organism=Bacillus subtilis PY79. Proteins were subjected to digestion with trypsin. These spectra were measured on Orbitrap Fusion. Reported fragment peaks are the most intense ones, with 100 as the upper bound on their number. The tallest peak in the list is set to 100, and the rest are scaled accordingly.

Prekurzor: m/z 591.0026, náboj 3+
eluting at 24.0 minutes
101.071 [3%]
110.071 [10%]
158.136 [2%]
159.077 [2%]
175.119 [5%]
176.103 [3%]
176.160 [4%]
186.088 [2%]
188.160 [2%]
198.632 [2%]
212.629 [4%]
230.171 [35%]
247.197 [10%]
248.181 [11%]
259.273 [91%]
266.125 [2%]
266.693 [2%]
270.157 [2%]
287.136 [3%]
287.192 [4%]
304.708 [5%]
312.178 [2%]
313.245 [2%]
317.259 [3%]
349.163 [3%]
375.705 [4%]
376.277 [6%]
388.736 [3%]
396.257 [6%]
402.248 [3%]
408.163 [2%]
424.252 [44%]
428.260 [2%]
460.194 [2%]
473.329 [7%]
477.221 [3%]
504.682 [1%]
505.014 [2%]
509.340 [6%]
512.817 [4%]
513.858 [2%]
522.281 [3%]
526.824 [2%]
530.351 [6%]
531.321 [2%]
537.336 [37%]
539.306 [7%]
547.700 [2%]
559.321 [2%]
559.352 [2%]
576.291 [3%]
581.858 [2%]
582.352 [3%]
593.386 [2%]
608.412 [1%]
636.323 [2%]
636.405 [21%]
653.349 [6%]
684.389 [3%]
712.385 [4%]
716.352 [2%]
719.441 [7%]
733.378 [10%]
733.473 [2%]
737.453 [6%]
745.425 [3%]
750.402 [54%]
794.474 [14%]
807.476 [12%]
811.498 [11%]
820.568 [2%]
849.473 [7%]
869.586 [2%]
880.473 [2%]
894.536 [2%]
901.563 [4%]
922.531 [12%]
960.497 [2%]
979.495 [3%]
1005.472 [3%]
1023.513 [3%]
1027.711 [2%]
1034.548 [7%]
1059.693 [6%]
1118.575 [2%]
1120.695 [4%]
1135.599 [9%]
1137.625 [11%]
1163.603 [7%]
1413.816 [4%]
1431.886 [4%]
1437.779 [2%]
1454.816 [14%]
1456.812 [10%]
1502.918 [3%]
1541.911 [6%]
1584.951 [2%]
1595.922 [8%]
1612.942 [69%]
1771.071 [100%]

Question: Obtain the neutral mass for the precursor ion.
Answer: Neutral mass = 3 × (m/z − 1.00728) = 1769.986 Da.

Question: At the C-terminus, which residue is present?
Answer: Arginine (R).

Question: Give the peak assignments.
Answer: 101.071 is imm(Q), 110.071 is imm(H), 175.119 is y1, 212.629 is b2++, 230.171 is intact tag, 270.157 is y4++, 287.136 is int(TGQ), 287.192 is b1, 349.163 is int(PNH), 375.705 is y6++, 388.736 is b6-H2O++, 396.257 is a2, 402.248 is y3, 424.252 is b2, 477.221 is int(PNHQ), 509.340 is a3, 522.281 is y4-NH3, 537.336 is b3, 539.306 is y4, 576.291 is int(PNHQV), 608.412 is a4, 636.323 is y5-NH3, 636.405 is b4, 653.349 is y5, 719.441 is b5-H2O, 733.378 is y6-NH3, 737.453 is b5, 750.402 is y6, 794.474 is b6, 849.473 is y7, 894.536 is a7, 922.531 is b7, 960.497 is y8-NH3, 1034.548 is y9, 1118.575 is y10-NH3, 1135.599 is y10

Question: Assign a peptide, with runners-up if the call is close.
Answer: [+229.1629]-GHIVTGQVPNHQVR (99%)

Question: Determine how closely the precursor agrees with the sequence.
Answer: Expected m/z 591.0023; deviation +0.4 ppm.